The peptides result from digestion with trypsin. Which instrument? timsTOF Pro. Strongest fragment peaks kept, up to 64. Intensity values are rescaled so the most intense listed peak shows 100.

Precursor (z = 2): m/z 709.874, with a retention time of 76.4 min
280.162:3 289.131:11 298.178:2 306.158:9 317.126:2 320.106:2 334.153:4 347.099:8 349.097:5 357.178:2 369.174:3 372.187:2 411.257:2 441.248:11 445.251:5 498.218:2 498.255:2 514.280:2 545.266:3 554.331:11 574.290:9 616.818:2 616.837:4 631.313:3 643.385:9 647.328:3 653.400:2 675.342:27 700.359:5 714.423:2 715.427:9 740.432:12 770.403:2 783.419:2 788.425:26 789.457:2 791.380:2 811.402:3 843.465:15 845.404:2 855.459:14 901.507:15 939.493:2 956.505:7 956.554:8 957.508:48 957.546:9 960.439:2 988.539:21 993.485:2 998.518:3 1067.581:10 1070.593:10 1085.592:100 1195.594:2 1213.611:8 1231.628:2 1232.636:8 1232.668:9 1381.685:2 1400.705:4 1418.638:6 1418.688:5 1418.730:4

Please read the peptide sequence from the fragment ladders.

A neutral mass of 1417.733 Da follows from the precursor at m/z 709.874 with charge 2+.

With water plus a proton (19.018) as the starting point, the y ladder from the C-terminus reads:
y? 445.251: +426.233 = a gap, left open
y? 574.290: +129.039 = E
y? 675.342: +101.052 = T
y? 788.425: +113.083 = L/I
y? 901.507: +113.082 = L/I
y? 988.539: +87.032 = S
y? 1085.592: +97.053 = P
y? 1232.668: +147.076 = F
MH+ exceeds the last y ion by 186.07, corresponding to W

Together the steps give WFPSLLTE(426.233 Da), with each open stretch written as its mass. Leu and Ile weigh the same, so both are written L.

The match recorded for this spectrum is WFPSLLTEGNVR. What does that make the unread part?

- GNVR: calculated 426.234, observed 426.233
The whole peptide comes to 1417.735 Da, against 1417.733 measured.

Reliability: almost certain
Assigned peaks: 445.251 is y4, 574.290 is y5, 675.342 is y6, 788.425 is y7, 901.507 is y8, 988.539 is y9, 1085.592 is y10, 1232.668 is y11, 616.837 is y11^2, 334.153 is b2, 1067.581 is y10-18, 306.158 is a2, 298.178 is internal PSL, 411.257 is internal PSLL
Likely interfering peptide: GEC[+57.0215]ITDSVLFFK (2+), giving 347.099 is b3, 441.248 is y3, 554.331 is y4, 653.400 is y5, 740.432 is y6, 855.459 is y7, 956.505 is y8